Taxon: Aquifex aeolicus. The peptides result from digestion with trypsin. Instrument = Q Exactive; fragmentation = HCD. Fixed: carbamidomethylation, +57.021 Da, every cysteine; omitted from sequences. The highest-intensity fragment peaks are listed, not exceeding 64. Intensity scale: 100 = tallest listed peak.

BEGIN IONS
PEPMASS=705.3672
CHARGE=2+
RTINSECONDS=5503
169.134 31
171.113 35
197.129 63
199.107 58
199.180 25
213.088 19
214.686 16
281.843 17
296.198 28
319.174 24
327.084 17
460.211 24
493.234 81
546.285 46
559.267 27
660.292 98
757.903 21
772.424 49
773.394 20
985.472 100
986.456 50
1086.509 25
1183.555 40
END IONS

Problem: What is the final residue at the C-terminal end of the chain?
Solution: R = arginine.

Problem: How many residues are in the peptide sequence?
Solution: Number of residues: 13.

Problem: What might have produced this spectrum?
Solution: LLPTPDIPEDSGR
Match confidence: 0.99

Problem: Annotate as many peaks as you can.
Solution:
internal PT-CO 171.11
internal PT 199.11
a2 199.18
internal PD 213.09
y3 319.17
y9^2 493.23
y6 660.29
y7 773.39
y9 985.47
y10 1086.51
y11 1183.56

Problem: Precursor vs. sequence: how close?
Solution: Theoretical m/z 705.3672; mass error 0.0 ppm.

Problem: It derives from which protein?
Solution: Dihydrolipoyl dehydrogenase (lpdA, O66945), residues 205 to 217.

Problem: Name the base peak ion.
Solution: m/z 985.472 = y9; the last 9 residues (PDIPEDSGR), charge 1+.

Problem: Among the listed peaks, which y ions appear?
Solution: y3, y6, y7, y9, y10 and y11.